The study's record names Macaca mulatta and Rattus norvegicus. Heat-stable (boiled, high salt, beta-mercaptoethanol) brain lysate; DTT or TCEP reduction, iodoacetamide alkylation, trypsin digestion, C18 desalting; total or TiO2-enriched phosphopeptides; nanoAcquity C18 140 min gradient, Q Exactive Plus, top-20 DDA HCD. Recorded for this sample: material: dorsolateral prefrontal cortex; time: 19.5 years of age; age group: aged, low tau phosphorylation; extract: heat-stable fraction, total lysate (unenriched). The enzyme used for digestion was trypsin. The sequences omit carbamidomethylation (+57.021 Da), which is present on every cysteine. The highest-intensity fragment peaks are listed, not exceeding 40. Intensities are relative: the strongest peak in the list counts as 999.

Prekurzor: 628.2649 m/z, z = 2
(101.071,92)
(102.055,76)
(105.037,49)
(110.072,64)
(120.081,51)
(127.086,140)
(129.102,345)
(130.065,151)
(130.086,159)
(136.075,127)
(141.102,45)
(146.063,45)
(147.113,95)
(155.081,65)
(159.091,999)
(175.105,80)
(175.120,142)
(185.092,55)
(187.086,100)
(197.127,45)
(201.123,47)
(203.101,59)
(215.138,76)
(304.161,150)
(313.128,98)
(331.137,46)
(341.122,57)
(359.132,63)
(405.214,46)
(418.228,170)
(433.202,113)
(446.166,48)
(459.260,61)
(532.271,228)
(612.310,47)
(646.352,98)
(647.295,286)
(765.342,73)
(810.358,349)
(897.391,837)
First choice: N[Deamidated]GWSYDVEER
Confidence: confident
Competing matches: none close
Calculated monoisotopic mass: 1254.5153 Da; Precursor error: -0.0 ppm; Intensity explained: 60%; Protein's organism: Macaca mulatta; Measured neutral mass: 1254.515 Da
Marked peaks:
102.055 immonium E
136.075 immonium Y
159.091 immonium W
175.120 y1+
304.161 y2+
331.137 a3+
341.122 b3-H2O+
359.132 b3+
433.202 y3+
446.166 b4+
532.271 y4+
647.295 y5+
810.358 y6+
897.391 y7+